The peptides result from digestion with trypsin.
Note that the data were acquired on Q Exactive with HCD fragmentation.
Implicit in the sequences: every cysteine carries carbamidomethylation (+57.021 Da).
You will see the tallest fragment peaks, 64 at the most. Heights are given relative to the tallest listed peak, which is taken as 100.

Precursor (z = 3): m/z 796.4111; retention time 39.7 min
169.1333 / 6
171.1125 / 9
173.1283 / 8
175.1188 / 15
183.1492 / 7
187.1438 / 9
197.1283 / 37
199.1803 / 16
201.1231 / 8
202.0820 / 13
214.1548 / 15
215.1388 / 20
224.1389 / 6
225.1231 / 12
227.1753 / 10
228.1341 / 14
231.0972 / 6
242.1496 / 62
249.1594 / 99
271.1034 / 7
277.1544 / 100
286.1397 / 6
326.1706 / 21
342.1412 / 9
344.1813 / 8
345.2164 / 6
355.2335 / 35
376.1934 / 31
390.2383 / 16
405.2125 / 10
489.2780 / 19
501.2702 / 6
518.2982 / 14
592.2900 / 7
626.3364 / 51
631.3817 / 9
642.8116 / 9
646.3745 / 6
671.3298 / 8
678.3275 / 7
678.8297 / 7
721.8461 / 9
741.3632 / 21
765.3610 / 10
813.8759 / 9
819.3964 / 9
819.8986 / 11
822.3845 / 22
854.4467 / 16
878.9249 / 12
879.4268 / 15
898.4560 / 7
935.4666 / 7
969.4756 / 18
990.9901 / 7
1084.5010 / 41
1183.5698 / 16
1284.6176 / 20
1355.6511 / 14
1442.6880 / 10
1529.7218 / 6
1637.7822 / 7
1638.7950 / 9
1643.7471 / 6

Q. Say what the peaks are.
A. 173.1283: int TV-CO; 175.1188: y1; 199.1803: int LI-CO; 201.1231: int TV; 202.0820: int NS; 214.1548: int IQ-CO; 227.1753: int LI; 228.1341: int IN; 242.1496: int IQ; 249.1594: a2; 277.1544: b2; 355.2335: int LIQ; 376.1934: y3; 390.2383: b3; 489.2780: y4; 501.2702: b4-NH3; 518.2982: b4; 592.2900: y10^2+; 626.3364: y5; 631.3817: b5; 642.8116: y11^2+; 678.3275: y12^2+; 678.8297: y12^2+ isotope; 721.8461: y13^2+; 741.3632: y6; 765.3610: y14^2+; 813.8759: y15-NH3^2+; 822.3845: y15^2+; 854.4467: y7; 878.9249: y16^2+; 879.4268: y16^2+ isotope; 935.4666: y17^2+; 969.4756: y8; 990.9901: y18-NH3^2+; 1084.5010: y9; 1183.5698: y10; 1284.6176: y11; 1355.6511: y12; 1442.6880: y13; 1529.7218: y14; 1643.7471: y15

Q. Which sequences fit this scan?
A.
- YLIQLINSSATVDDIDHLSNR [almost certain]
Apparently also in the isolation window: LTEIGIDGFNNQLKPTFEAGHQVWYFR (4+, m/z 795.91): 215.1388: b2; 344.1813: b3; 671.3298: y4; 898.4560: y6; 1637.7822: y13